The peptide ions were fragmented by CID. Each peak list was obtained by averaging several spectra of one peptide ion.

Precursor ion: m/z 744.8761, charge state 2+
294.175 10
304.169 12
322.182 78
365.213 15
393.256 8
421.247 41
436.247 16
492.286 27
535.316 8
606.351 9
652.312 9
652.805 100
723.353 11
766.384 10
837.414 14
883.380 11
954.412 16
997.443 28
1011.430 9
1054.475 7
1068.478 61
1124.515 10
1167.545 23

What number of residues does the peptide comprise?
It has 14 residues.

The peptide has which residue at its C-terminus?
It is lysine (K).

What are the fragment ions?
y2 +FK (294.175); y3 +A (365.213); y4 +A (436.247); y5 +V (535.316); y6 +A (606.351); y7 +C[+57.0215] (766.384); y8 +A (837.414); y9 +C[+57.0215] (997.443); y10 +A (1068.478); y11 +V (1167.545); y12(2+) +H (652.805); b3 +AIH (322.182); b4 +V (421.247); b5 +A (492.286); b6 +C[+57.0215] (652.312); b7 +A (723.353); b8 +C[+57.0215] (883.380); b9 +A (954.412); b11 +VA (1124.515); b3-18 (304.169); a4 (393.256)

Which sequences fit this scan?
AIHVAC[+57.0215]AC[+57.0215]AVAAFK 99%